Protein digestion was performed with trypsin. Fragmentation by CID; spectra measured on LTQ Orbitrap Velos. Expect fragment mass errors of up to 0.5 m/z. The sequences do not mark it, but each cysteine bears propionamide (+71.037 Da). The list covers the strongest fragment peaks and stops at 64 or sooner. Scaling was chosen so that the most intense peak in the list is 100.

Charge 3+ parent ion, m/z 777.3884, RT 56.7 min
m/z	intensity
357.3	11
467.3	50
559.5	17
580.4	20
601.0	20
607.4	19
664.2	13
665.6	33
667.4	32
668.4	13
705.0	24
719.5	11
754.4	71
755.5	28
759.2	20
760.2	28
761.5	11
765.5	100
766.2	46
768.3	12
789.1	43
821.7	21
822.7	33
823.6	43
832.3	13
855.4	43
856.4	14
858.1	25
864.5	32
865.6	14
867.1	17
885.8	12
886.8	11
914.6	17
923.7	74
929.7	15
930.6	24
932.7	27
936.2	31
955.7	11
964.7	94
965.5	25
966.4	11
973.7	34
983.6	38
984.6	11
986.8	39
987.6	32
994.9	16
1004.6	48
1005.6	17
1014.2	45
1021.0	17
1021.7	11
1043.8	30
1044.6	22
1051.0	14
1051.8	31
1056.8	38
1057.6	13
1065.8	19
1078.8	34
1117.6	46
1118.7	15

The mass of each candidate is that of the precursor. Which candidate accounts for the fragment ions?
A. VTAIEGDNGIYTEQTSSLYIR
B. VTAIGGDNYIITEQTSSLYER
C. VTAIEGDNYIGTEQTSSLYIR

B
Compare the matched b and y ions: 4 for A, 12 for B and 4 for C.

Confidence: 0.99
Fragment assignments: 923.7 b18-18^2 | 754.4 y6 | 467.3 y3 | 1004.6 b10 | 1117.6 b11 | 1014.2 b19^2 | 823.6 b16-18^2 | 855.4 y7 | 789.1 b15^2 | 983.6 y8 | 973.7 y17^2 | 1078.8 b20^2 | 665.6 b13-18^2 | 667.4 y5 | 755.5 y6 M+1 | 932.7 b18^2 | 601.0 b12-18^2 | 580.4 y4 | 607.4 y10^2 | 1065.8 y19^2 | 559.5 b11^2 | 867.1 b17-18^2 | 1005.6 b10 M+1 | 1118.7 b11 M+1 | 856.4 y7 M+1 | 664.2 y11^2 | 668.4 y5 M+1 | 357.3 a4 | 984.6 y8 M+1